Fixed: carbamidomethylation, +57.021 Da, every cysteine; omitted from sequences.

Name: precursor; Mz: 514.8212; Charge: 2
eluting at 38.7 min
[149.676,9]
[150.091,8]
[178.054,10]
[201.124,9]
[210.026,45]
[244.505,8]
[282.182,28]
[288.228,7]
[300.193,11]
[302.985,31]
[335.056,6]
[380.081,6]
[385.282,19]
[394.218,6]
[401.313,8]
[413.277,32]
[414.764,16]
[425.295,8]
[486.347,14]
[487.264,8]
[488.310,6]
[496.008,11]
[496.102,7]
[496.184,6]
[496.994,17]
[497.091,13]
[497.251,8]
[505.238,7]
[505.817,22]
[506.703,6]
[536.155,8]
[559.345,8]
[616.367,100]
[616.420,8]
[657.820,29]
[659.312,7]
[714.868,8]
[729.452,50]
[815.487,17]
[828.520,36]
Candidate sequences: {"LSVLGADLLK": "near certain"}
Molecular formula: C47H85N11O14
Calculated mass: 1027.6277 Da
Error: +0.1 ppm
Share of listed intensity explained: 51%
Cleavages seen: 5 of 9
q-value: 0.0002
From protein: Methionyl-tRNA formyltransferase (fmt, P64136)
Protein's organism: Staphylococcus aureus
Fragment annotation: 201.124 b2 | 282.182 b3-H2O | 300.193 b3 | 385.282 a4 | 413.277 b4 | 414.764 y8^2+ | 488.310 y4 | 505.817 p-H2O^2+ | 559.345 y5 | 616.367 y6 | 729.452 y7 | 828.520 y8

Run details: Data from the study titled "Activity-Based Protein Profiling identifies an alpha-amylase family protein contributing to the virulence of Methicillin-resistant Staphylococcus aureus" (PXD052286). Material from Staphylococcus aureus was analysed. Activity-based protein profiling was used to find active retaining glycosidases in methicillin-resistant Staphylococcus aureus as possible drug targets. Live USA300 JE2 cells were labelled with a cocktail of three biotinylated glycosidase probes or with DMSO vehicle, in three biological replicates, and the probe-bound proteins were enriched on streptavidin and identified by LC-MS/MS. Candidate enzymes were then tested by CRISPRi silencing for growth, biofilm formation and virulence. Sample details: strain: USA300 JE2; material: cells; medium: tryptic soy agar with 100 mM MgCl2; time: 24 h growth; extract: streptavidin enrichment of probe-labelled proteins. Proteolysis was carried out with trypsin. The peptide ions were fragmented by CID; the mass spectrometer was LTQ Orbitrap.